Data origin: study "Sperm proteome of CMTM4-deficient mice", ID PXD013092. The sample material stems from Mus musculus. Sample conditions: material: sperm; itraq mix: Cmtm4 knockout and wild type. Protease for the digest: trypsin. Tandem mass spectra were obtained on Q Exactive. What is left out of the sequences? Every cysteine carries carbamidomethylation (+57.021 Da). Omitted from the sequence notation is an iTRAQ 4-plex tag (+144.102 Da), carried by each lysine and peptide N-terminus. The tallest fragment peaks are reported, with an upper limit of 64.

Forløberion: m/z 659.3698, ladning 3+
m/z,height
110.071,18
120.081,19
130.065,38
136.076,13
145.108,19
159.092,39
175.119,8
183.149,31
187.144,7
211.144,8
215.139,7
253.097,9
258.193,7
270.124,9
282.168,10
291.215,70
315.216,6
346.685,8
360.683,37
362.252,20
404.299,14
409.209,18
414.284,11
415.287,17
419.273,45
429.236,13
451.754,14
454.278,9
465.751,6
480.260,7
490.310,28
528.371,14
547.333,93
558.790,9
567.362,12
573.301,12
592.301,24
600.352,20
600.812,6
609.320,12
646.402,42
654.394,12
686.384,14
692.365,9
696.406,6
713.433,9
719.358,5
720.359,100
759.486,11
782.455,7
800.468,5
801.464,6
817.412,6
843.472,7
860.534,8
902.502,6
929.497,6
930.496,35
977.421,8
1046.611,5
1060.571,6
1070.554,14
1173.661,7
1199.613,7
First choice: HFYQPIWTLVGAGAK
Confidence: very high
Molecular formula: C90[13C]6H142N22[15N]2O21; Calculated monoisotopic mass: 1975.0923 Da; Precursor error: -2.4 ppm; Intensity explained: 70%; Backbone bonds with an ion: 14 of 14; Protein match: Sulfide:quinone oxidoreductase, mitochondrial (Sqor, Q9R112); Position in protein: 80-94; Order taken from the database: none
Peak assignments:
y1	291.215
y2	362.252
y3	419.273
y4	490.310
y5	547.333
y6	646.402
y7	759.486
y8	860.534
y9	1046.611
b1	282.168
b2	429.236
b3	592.301
b4	720.359
b4++	360.683
b5	817.412
b5++	409.209
b6	930.496
b6++	465.751
b7++	558.790
b8++	609.320
b8-H2O	1199.613
a4	692.365
a6	902.502
int PI-CO	183.149
int TL-CO	187.144
int PI	211.144
int TL	215.139
immonium H	110.071
immonium F	120.081
immonium Y	136.076
immonium W	159.092
intact tag	145.108